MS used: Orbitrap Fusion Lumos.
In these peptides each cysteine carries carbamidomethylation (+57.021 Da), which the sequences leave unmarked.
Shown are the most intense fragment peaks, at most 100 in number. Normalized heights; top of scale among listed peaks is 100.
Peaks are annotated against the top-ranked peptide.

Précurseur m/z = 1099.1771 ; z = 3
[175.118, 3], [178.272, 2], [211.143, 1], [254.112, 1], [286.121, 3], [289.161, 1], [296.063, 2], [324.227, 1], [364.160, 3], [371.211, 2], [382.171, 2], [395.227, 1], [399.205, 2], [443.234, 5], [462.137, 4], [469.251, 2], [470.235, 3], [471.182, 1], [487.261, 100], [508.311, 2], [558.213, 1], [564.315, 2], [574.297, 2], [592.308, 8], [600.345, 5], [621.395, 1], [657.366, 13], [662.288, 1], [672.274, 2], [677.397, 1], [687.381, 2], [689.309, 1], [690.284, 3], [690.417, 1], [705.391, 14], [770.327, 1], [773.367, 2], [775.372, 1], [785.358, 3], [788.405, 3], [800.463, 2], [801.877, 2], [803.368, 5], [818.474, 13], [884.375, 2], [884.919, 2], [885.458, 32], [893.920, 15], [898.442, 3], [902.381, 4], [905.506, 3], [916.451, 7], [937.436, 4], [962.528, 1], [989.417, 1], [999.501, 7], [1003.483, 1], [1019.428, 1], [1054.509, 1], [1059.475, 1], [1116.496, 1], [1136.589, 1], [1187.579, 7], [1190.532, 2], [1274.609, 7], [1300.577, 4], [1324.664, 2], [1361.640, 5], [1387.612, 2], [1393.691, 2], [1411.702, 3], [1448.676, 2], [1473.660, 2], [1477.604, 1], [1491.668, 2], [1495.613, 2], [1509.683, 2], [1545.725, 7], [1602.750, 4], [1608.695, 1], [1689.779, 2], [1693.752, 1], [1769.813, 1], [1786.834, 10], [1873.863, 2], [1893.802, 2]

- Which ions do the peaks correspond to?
  y(1) +R	175.118
y(2) +N	289.161
y(4) +PT	487.261
y(5) +I	600.345
y(6) +G	657.366
y(7) +M	788.405
y(8) +P	885.458
y(8)^2	443.234
y(9) +N	999.501
y(11) +ST	1187.579
y(12) +S	1274.609
y(13) +S	1361.640
y(14) +S	1448.676
y(15) +P	1545.725
y(15)^2	773.367
y(16) +G	1602.750
y(16)^2	801.877
y(17) +S	1689.779
y(18) +P	1786.834
y(18)^2	893.920
y(19) +S	1873.863
y(19)^2	937.436
y(25)^2	1190.532
b(3) +GAS(+79.97)	296.063
b(7)	690.284
b(8) +I	803.368
b(9) +I	916.451
b(10) +S	1003.483
b(16)	1509.683
b(18) +PS	1693.752
y(4)-H2O	469.251
y(4)-NH3	470.235
y(18)-NH3	1769.813
y(18)-H2O^2	884.919
b(5)-H3PO4	382.171
b(5)-H2O	462.137
b(7)-H3PO4	592.308
b(7)-H2O	672.274
b(8)-H3PO4	705.391
b(8)-H2O	785.358
b(9)-H3PO4	818.474
b(9)-H2O	898.442
b(10)-H3PO4	905.506
b(11)-H3PO4	962.528
b(13)-H3PO4	1136.589
b(15)-H3PO4	1324.664
b(16)-H3PO4	1411.702
b(16)-H2O	1491.668
a(7)	662.288
a(8)	775.372
internal-PI	211.143
internal-PMG	286.121
internal-PII	324.227
internal-PSPI	395.227
internal-PMGI	399.205
internal-PSPII	508.311
internal-PSPIII	621.395

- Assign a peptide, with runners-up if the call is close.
  GAS(+79.97)PSPIIISGSSSTSPSGPSSSSTNPMGIPTNR
Reliability: 90%
Alternatives: GASPS(+79.97)PIIISGSSSTSPSGPSSSSTNPMGIPTNR 5%
Same sequence; the site is what is uncertain.

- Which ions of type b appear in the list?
  b3, b7, b8, b9, b10, b16 and b18.

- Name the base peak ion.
  The signal at m/z 487.261 corresponds to y(4), namely the last 4 residues (PTNR), charge 1+.

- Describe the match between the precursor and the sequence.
  Calculation gives m/z 1099.1765, hence an error of +0.6 ppm.

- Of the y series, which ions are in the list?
  y1, y2, y4, y5, y6, y7, y8, y9, y11, y12, y13, y14, y15, y16, y17, y18, y19 and y25.